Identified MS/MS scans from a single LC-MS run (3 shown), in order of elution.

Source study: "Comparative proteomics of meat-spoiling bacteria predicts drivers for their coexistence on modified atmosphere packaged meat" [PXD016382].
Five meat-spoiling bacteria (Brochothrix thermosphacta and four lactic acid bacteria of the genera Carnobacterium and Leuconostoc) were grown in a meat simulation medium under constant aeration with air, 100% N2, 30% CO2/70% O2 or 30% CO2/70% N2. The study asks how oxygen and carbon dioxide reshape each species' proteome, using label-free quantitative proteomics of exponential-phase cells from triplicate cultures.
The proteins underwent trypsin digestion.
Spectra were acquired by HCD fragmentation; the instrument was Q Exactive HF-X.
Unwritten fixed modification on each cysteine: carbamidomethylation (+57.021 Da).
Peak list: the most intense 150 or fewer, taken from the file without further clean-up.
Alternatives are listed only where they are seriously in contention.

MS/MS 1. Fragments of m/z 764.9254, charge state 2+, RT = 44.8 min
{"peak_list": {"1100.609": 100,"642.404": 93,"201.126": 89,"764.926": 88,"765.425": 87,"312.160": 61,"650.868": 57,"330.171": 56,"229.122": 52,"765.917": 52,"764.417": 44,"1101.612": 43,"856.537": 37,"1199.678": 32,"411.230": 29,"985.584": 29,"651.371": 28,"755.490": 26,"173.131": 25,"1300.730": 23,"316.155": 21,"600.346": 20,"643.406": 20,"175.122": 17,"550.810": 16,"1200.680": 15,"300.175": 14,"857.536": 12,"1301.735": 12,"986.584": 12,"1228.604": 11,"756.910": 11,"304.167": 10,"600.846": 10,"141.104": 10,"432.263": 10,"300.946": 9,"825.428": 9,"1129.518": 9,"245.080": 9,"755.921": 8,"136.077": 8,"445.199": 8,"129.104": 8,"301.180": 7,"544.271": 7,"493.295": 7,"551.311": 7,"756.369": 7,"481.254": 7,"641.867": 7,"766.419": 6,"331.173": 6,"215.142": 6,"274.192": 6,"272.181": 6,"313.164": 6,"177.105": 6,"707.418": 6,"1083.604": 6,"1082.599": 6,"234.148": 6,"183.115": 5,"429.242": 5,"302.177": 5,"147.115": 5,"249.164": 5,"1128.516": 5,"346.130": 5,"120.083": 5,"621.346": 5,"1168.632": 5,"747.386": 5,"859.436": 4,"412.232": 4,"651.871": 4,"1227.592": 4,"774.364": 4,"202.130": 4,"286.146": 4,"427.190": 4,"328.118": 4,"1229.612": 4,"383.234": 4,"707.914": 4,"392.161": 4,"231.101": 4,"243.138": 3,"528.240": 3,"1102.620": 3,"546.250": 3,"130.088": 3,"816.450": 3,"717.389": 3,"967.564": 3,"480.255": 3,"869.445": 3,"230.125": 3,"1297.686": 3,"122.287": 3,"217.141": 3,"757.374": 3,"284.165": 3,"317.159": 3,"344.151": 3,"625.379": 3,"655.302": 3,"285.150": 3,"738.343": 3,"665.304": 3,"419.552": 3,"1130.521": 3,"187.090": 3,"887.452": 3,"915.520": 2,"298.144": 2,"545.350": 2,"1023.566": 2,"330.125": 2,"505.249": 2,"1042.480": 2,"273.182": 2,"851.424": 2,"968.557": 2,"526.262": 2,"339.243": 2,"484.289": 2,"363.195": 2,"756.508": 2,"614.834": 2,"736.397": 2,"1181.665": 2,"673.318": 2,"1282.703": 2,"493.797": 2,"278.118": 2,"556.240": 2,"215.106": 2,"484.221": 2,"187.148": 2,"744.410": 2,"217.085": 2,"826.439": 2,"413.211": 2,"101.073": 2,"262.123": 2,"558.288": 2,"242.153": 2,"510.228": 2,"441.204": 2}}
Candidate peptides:
- DITVDETLPIKER 0.99
Observed mass: 1527.836 Da
Fragment annotation: 175.122 is y1+; 187.148 is int(IT-CO); 201.126 is a2+; 202.130 is a2+ M+1; 215.106 is int(VD); 215.142 is int(IT); 217.085 is int(DE-CO); 229.122 is b2+; 230.125 is b2+ M+1; 231.101 is int(ET); 245.080 is int(DE); 298.144 is int(TVD-H2O); 302.177 is a3+; 304.167 is y2+; 312.160 is b3-H2O+; 313.164 is b3-H2O+ M+1; 316.155 is int(TVD); 317.159 is int(TVD) M+1; 328.118 is int(DET-H2O); 330.171 is b3+; 331.173 is b3+ M+1; 339.243 is int(PIK); 344.151 is int(VDE); 346.130 is int(DET); 411.230 is b4-H2O+; 412.232 is b4-H2O+ M+1; 429.242 is b4+; 432.263 is y3+; 445.199 is int(TVDE); 484.289 is y8-H2O++; 493.295 is y8++; 493.797 is y8++ M+1; 526.262 is b5-H2O+; 544.271 is b5+; 545.350 is y4+; 550.810 is y9++; 551.311 is y9++ M+1; 600.346 is y10++; 600.846 is y10++ M+1; 625.379 is y5-NH3+; 641.867 is y11-H2O++; 642.404 is y5+; 643.406 is y5+ M+1; 650.868 is y11++; 651.371 is y11++ M+1; 651.871 is y11++ M+2; 655.302 is b6-H2O+; 673.318 is b6+; 707.418 is y12++; 707.914 is y12++ M+1; 755.490 is y6+; 755.921 is p-H2O++; 764.926 is p++; 765.425 is p++ M+1; 774.364 is b7+; 856.537 is y7+; 857.536 is y7+ M+1; 869.445 is b8-H2O+; 887.452 is b8+; 967.564 is y8-H2O+; 985.584 is y8+; 986.584 is y8+ M+1; 1082.599 is y9-H2O+; 1083.604 is y9-H2O+ M+1; 1100.609 is y9+; 1101.612 is y9+ M+1; 1102.620 is y9+ M+2; 1181.665 is y10-H2O+; 1199.678 is y10+; 1200.680 is y10+ M+1; 1300.730 is y11+; 1301.735 is y11+ M+1

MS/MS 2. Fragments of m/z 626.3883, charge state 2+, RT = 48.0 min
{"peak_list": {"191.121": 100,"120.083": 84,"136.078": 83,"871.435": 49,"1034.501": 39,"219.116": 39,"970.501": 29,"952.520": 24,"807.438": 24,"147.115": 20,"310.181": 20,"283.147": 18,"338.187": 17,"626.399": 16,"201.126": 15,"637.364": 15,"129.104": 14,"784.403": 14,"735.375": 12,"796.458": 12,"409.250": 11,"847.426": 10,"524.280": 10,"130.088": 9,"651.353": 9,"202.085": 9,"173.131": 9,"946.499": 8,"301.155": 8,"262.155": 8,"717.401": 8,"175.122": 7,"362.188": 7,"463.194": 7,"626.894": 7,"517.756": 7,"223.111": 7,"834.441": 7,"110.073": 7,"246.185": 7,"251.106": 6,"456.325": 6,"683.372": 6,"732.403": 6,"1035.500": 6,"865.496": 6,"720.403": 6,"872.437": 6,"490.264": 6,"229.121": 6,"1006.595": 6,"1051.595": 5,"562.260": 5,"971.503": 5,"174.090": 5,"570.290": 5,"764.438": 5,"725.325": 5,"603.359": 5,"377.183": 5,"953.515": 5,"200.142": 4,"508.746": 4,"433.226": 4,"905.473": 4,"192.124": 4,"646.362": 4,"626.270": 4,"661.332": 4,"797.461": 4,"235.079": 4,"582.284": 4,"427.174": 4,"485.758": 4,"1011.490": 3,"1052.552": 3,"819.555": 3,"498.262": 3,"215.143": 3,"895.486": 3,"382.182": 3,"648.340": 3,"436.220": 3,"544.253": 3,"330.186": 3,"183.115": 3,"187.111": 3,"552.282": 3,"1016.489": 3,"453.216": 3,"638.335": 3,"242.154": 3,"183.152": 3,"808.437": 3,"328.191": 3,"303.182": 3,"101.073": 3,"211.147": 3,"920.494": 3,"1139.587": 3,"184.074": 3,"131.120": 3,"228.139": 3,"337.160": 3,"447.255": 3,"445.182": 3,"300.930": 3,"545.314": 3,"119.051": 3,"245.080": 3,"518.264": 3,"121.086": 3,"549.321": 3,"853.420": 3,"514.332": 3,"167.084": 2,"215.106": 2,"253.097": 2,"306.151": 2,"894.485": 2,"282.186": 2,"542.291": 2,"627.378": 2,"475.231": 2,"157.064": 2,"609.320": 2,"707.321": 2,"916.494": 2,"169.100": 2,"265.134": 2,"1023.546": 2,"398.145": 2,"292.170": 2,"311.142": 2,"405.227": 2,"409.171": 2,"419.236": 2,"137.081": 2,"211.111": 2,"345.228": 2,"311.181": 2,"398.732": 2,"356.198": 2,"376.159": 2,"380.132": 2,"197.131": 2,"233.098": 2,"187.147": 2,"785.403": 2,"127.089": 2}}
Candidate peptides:
- [-17.0265]-QIHAHLLPIVK 0.90
From protein: Fumarate hydratase class II (fumC, A0A2X0QJE4) | Observed mass: 1250.762 Da
Fragment annotation: 101.073 is immonium Q; 110.073 is immonium H; 129.104 is y1-H2O+; 130.088 is y1-NH3+; 147.115 is y1+; 197.131 is a2+; 246.185 is y2+; 362.188 is b3+; 398.732 is b7++; 433.226 is b4+; 447.255 is b8++; 456.325 is y4+; 514.332 is y9++; 542.291 is a5+; 570.290 is b5+; 683.372 is b6+; 796.458 is b7+; 797.461 is b7+ M+1; 819.555 is y7+; 1006.595 is b9+
Apparently also in the isolation window: AFYSM[+15.9949]LDVYK, 2+, precursor 626.81. Ions: 219.116 is b2+; 310.181 is y2+; 382.182 is b3+; 409.250 is y3+; 524.280 is y4+; 637.364 is y5+; 784.403 is y6+; 871.435 is y7+; 1034.501 is y8+

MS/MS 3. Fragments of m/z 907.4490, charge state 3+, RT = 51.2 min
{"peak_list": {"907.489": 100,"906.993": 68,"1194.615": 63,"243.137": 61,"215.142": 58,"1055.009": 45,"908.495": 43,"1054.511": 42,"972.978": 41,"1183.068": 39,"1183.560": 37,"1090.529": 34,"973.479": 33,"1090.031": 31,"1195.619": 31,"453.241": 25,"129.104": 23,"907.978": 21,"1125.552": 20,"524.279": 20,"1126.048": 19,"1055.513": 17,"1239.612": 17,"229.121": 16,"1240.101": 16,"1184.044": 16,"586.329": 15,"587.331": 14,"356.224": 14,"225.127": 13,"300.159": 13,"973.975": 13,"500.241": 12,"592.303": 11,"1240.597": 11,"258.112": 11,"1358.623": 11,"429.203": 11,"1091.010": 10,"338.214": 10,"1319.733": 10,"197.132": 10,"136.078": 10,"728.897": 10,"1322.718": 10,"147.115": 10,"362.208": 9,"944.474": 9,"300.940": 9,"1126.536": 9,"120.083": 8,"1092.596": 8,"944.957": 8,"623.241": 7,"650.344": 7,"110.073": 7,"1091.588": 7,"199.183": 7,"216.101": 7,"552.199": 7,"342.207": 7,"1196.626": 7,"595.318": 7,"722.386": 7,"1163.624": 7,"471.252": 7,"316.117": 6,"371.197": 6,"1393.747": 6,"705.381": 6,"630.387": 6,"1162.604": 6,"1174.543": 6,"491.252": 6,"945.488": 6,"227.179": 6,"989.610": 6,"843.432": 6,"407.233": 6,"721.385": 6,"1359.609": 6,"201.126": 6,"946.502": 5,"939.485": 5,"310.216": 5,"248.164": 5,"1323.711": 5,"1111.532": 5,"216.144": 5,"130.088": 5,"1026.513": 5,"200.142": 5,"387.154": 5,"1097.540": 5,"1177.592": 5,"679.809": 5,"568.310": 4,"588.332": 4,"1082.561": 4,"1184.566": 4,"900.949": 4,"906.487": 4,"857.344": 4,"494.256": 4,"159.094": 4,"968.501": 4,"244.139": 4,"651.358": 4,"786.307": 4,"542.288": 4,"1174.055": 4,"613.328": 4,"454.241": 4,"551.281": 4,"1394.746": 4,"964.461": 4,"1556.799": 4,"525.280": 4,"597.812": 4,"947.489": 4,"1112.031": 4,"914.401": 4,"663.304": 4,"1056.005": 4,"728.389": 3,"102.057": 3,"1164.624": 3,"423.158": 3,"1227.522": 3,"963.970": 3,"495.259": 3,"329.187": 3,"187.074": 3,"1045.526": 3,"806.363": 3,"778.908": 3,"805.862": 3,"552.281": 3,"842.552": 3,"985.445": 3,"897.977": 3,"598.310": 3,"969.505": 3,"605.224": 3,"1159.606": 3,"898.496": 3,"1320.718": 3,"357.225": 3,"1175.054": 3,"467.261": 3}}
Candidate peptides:
- ELIDAAYGSDEYAKPASSFLTENTK 0.99
Observed mass: 2719.325 Da
Fragment annotation: 102.057 is a1+; 120.083 is immonium F; 129.104 is y1-H2O+; 130.088 is y1-NH3+; 136.078 is immonium Y; 147.115 is y1+; 187.074 is int(DA); 199.183 is int(LI-CO); 200.142 is int(AK); 201.126 is int(ID-CO); 215.142 is a2+; 216.101 is int(NT); 216.144 is a2+ M+1; 225.127 is b2-H2O+; 227.179 is int(LI); 229.121 is int(ID); 243.137 is b2+; 244.139 is b2+ M+1; 248.164 is y2+; 258.112 is int(DAA); 300.159 is int(IDA); 338.214 is b3-H2O+; 342.207 is int(LID); 356.224 is b3+; 357.225 is b3+ M+1; 362.208 is y3+; 371.197 is int(IDAA); 423.158 is int(YGSD); 453.241 is b4-H2O+; 454.241 is b4-H2O+ M+1; 471.252 is b4+; 491.252 is y4+; 524.279 is b5-H2O+; 525.280 is b5-H2O+ M+1; 542.288 is b5+; 592.303 is y5+; 595.318 is b6-H2O+; 597.812 is y11++; 598.310 is y11++ M+1; 613.328 is b6+; 705.381 is y6+; 778.908 is y14++; 843.432 is y15++; 900.949 is y16++; 939.485 is y8+; 944.474 is y17++; 963.970 is y18-H2O++; 972.978 is y18++; 973.479 is y18++ M+1; 973.975 is y18++ M+2; 1026.513 is y9+; 1054.511 is y19++; 1055.009 is y19++ M+1; 1055.513 is y19++ M+2; 1090.031 is y20++; 1090.529 is y20++ M+1; 1125.552 is y21++; 1126.048 is y21++ M+1; 1174.055 is y22-H2O++; 1177.592 is y11-NH3+; 1183.068 is y22++; 1183.560 is y22++ M+1; 1194.615 is y11+; 1195.619 is y11+ M+1; 1196.626 is y11+ M+2; 1239.612 is y23++; 1322.718 is y12+; 1323.711 is y12+ M+1; 1393.747 is y13+; 1394.746 is y13+ M+1; 1556.799 is y14+